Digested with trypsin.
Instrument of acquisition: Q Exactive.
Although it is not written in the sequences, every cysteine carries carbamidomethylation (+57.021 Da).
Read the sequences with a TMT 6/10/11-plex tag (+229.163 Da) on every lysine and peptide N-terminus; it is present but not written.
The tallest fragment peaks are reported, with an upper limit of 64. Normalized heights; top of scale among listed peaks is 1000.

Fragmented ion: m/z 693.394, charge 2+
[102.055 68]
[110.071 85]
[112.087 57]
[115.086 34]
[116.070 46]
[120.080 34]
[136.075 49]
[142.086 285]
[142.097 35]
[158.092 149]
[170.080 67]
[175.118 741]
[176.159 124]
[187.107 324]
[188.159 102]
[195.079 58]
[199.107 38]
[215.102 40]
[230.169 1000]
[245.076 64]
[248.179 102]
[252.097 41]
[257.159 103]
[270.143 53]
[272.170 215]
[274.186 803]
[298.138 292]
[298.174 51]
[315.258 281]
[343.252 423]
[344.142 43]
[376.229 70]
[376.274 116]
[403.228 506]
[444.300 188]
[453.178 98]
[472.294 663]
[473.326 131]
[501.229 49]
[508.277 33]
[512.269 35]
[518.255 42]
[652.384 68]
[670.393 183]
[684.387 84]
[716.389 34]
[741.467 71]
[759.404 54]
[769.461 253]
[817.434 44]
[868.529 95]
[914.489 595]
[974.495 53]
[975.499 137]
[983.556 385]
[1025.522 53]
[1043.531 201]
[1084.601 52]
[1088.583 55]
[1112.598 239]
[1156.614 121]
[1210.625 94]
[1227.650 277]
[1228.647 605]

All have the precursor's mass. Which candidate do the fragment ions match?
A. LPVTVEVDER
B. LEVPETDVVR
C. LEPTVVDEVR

LEPTVVDEVR, choice C.

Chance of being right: 99%
Labelled peaks: 230.169 (cleaved tag) | 274.186 (y(2)) | 175.118 (y(1)) | 472.294 (b(2)) | 914.489 (y(8)) | 403.228 (y(3)) | 343.252 (b(1)) | 983.556 (b(7)) | 187.107 (int(VD-CO)) | 315.258 (a(1)) | 769.461 (b(5)) | 1112.598 (b(8)) | 1043.531 (y(9)) | 444.300 (a(2)) | 670.393 (b(4)) | 158.092 (y(1)-NH3) | 257.159 (y(2)-NH3) | 868.529 (b(6)) | 684.387 (parent-H2O++) | 741.467 (a(5)) | 102.055 (immonium E) | 652.384 (b(4)-H2O) | 245.076 (int(DE)) | 112.087 (immonium R-NH3) | 1025.522 (y(9)-H2O) | 1084.601 (a(8)) | 298.174 (int(PTV)) | 501.229 (y(4)-NH3) | 817.434 (y(7)) | 344.142 (int(VDE)) | 518.255 (y(4)) | 215.102 (int(VD)) | 199.107 (int(PT)) | 512.269 (int(PTVVD)) | 716.389 (y(6))